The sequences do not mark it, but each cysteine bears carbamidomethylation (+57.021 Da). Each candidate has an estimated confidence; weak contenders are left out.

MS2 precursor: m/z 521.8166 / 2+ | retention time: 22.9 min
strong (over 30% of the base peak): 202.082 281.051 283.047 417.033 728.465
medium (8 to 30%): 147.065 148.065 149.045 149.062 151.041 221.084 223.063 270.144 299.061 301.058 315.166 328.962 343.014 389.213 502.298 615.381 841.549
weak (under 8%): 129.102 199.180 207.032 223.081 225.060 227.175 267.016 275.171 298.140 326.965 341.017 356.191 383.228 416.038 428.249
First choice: SNILIINGAK (99%)
Molecular formula: C46H83N13O14
Mass error: +0.4 ppm
Matched intensity: 34%
Order not fixed by the main ion series: S1-N2, G8-K10
Peak identities:
129.10  y1-H2O
202.08  b2
275.17  y3
298.14  b3-NH3
315.17  b3
356.19  int INGA
389.21  y4
428.25  b4
502.30  y5
615.38  y6
728.47  y7
841.55  y8

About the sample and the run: Sample details: material: biological traces on historical clothing; extract: SDS-PAGE single band, trypsin digest. The sample was digested using trypsin. Instrument used: Orbitrap Astral.